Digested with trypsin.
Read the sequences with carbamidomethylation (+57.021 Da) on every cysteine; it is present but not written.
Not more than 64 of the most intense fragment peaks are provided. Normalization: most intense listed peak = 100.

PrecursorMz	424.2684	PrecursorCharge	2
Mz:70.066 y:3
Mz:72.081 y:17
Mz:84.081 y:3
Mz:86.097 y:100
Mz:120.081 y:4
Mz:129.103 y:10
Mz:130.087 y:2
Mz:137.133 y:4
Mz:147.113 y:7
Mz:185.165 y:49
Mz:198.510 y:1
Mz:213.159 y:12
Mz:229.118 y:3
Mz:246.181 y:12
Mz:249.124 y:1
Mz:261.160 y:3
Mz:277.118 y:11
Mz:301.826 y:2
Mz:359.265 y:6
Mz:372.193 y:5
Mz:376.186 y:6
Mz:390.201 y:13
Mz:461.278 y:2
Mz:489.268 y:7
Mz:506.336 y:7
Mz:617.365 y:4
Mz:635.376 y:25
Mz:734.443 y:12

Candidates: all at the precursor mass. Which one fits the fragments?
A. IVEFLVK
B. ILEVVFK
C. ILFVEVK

Pick A, IVEFLVK. Matching b and y ions: 8 for A, 2 for B and 3 for C.

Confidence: 99%
Assigned peaks: 86.097 is L/I immonium; 185.165 is a2; 635.376 is y5; 72.081 is V immonium; 390.201 is internal-EFL; 734.443 is y6; 213.159 is b2; 246.181 is y2; 277.118 is internal-EF; 129.103 is y1-H2O; 506.336 is y4; 147.113 is y1; 489.268 is b4; 376.186 is internal-VEF; 359.265 is y3; 372.193 is internal-EFL-H2O; 617.365 is y5-H2O; 120.081 is F immonium; 229.118 is internal-VE; 261.160 is internal-FL; 84.081 is K-NH3 immonium; 130.087 is y1-NH3; 461.278 is a4; 249.124 is internal-EF-CO